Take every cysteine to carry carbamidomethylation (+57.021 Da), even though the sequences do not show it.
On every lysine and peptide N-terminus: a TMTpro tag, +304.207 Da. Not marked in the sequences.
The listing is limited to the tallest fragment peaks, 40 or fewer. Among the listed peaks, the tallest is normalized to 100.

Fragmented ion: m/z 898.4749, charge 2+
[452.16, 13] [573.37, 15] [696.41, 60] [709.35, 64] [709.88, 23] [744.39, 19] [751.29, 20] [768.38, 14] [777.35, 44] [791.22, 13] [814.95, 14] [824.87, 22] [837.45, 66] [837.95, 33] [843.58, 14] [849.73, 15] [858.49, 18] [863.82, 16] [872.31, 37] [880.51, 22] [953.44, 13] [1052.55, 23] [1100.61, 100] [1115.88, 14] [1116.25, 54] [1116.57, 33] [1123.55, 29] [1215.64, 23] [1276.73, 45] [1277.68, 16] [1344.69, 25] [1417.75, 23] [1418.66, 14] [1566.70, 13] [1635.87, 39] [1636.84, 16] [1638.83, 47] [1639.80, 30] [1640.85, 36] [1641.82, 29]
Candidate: FEDAWVAWNVVR
Confidence: almost certain
Other possibilities: n/a
Elemental formula: C79[13C]7H123N19[15N]2O21 | Theoretical neutral mass: 1794.9378 Da | Precursor error: -1.4 ppm | Taxon: Streptomyces formicae | Neutral mass: 1794.935 Da | Residues whose order the peaks leave open: A4-W5, W8-R12
Ions assigned:
* 744.39 = y6
* 843.58 = y7
* 1100.61 = y9
* 1215.64 = y10
* 1344.69 = y11
* 452.16 = b1
* 696.41 = b3
* 953.44 = b5
* 1052.55 = b6
* 1123.55 = b7

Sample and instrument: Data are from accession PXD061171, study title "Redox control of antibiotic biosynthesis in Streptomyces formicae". The sample derives from Streptomyces formicae. Experimental condition: material: whole-cell biomass; medium: SFM agar; time: 5 days growth. Protease used: trypsin. Instrument = Orbitrap Eclipse; fragmentation = CID. Fragment tolerance: 0.5 m/z.